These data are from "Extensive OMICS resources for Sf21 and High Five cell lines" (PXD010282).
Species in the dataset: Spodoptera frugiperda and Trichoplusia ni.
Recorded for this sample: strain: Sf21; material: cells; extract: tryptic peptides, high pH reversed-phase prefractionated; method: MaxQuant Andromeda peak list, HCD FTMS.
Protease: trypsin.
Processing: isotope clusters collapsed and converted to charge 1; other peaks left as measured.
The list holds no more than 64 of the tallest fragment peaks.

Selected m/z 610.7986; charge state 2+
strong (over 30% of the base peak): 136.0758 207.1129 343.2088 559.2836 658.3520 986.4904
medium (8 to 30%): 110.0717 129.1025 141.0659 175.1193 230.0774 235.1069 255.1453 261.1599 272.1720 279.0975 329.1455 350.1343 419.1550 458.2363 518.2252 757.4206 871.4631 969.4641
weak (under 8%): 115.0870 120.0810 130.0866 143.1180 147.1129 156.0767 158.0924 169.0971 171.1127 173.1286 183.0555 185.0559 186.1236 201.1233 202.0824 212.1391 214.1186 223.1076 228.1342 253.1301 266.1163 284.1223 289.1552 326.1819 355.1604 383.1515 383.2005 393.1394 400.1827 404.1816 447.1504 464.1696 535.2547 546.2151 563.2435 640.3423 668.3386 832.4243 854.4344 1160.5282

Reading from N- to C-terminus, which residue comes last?
Arginine, symbol R.

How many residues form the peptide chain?
A total of 11 residues.

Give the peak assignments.
y_1 at 175.1193; y_2 at 272.1720; y_3 at 343.2088; y_4 at 458.2363; y_5 at 559.2836; y_6 at 658.3520; y_7 at 757.4206; y_8 at 871.4631; y_9 at 986.4904; b_2 at 235.1069; b_3 at 350.1343; b_5 at 563.2435; y_1-NH3 at 158.0924; y_2-NH3 at 255.1453; y_3-NH3 at 326.1819; y_6-H2O at 640.3423; y_8-NH3 at 854.4344; y_9-NH3 at 969.4641; b_4-NH3 at 447.1504; b_5-NH3 at 546.2151; a_2 at 207.1129; a_5 at 535.2547; int. AP at 169.0971; int. VT-CO at 173.1286; int. NV-CO at 186.1236; int. VT at 201.1233; int. DN-CO at 202.0824; int. NV at 214.1186; int. DN at 230.0774; int. YD at 279.0975; int. DAP at 284.1223; int. DNV at 329.1455; int. YDN at 393.1394; imm. Y at 136.0758

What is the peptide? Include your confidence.
AYDNVVTDAPR
Assignment confidence: 99%

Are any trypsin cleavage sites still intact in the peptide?
The peptide contains none.

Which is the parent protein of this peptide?
SFRICE_017943 (SFRICE_017943, A0A2H1VYR3, Spodoptera frugiperda), residues 1849 to 1859 (shared; other genes: 1).

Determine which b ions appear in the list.
b2, b3 and b5.

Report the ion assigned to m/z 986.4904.
m/z 986.4904 = y_9; the last 9 residues (DNVVTDAPR), charge 1+.